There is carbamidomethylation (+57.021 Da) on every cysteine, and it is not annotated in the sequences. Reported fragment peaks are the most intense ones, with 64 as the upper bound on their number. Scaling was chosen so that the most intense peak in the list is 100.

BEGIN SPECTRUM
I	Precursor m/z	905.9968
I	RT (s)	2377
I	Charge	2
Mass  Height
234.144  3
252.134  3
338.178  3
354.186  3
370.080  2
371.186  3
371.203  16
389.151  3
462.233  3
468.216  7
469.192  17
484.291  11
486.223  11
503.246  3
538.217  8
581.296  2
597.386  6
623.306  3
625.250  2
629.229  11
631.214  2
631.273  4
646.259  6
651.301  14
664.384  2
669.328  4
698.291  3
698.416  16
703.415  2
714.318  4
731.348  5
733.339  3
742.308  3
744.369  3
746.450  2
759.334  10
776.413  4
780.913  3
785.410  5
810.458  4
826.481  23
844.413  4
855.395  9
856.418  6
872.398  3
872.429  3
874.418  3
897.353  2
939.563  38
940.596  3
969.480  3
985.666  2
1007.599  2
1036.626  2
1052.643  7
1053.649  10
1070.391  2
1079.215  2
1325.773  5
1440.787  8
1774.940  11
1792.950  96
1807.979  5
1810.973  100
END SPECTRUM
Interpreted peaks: 234.144 y2, 371.186 b3, 371.203 y3, 389.151 DCL internal, 468.216 b4-H2O, 469.192 b4-NH3, 484.291 y4, 486.223 b4, 629.229 b5-NH3, 646.259 b5, 698.416 y6, 742.308 b6-NH3, 759.334 b6, 776.413 y13-H2O 2+, 780.913 b13-NH3 2+, 785.410 y13 2+, 826.481 y7, 855.395 b7-NH3, 872.429 b7, 939.563 y8, 1052.643 y9, 1325.773 y11, 1440.787 b12, 1810.973 prec
Assignment: QLEDCLILQTLLHSK
Match confidence: 99%
Precursor mass error: +7.3 ppm; Organism: Mus musculus

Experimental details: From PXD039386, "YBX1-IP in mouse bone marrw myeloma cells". Sample from Mus musculus. Experimental condition: material: bone marrow myeloma cells; treatment: immunoprecipitation with anti-YBX1 antibody; extract: YBX1 immunoprecipitate, in-gel trypsin digest. Proteolytic enzyme: trypsin. Spectra were acquired by CID fragmentation; the instrument was Q Exactive HF.